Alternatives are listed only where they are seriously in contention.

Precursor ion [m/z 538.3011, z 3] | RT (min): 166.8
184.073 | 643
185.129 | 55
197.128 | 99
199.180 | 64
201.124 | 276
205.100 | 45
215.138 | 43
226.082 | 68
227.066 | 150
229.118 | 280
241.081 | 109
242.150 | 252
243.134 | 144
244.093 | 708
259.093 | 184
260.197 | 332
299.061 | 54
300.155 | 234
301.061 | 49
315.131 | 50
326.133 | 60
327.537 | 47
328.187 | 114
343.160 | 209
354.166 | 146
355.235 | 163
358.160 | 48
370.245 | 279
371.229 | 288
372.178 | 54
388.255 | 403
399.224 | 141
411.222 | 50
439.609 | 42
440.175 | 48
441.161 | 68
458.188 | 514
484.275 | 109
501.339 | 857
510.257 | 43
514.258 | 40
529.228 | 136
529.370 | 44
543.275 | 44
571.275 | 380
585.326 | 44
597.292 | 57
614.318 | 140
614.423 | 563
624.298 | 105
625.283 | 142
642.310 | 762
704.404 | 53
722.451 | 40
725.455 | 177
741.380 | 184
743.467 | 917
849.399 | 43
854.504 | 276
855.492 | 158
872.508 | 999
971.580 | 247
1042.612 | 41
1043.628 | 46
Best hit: DQVDIAVQ(+0.98)ELLQLK
Estimated probability: 0.99
Lower-ranked matches: -
Chemical formula: C71H121N17O25; Matched intensity: 86%; Observed mass: 1611.881 Da; Stretches of unproven order: D1-Q2, L13-K14
Marked peaks: 185.129: int. IA; 201.124: int. DI-CO; 215.138: int. EL-CO; 226.082: b2-H2O; 227.066: b2-NH3; 229.118: int. DI; 241.081: int. Q(+0.98)E-H2O; 242.150: int. LQ; 243.134: int. EL; 244.093: b2; 259.093: int. Q(+0.98)E; 260.197: y2; 300.155: int. DIA; 326.133: b3-NH3; 328.187: int. VDI; 343.160: b3; 354.166: int. Q(+0.98)EL-H2O; 355.235: int. LLQ; 358.160: int. VQ(+0.98)E; 370.245: y3-H2O; 371.229: y3-NH3; 372.178: int. Q(+0.98)EL; 388.255: y3; 399.224: int. VDIA; 440.175: b4-H2O; 441.161: b4-NH3; 458.188: b4; 484.275: int. ELLQ; 501.339: y4; 543.275: a5; 571.275: b5; 614.318: a6; 614.423: y5; 624.298: b6-H2O; 625.283: b6-NH3; 642.310: b6; 725.455: y6-H2O; 741.380: b7; 743.467: y6; 854.504: y7-H2O; 872.508: y7; 971.580: y8; 1042.612: y9

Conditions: Organism(s): Homo sapiens. Sample details: run type: fraction series; material: cell lysate tryptic digest; method: 2D SCX-RP UHPLC-MS/MS, long gradients; fraction: SCX 10 mM salt step. Protease used: trypsin. Peptides were fragmented with HCD.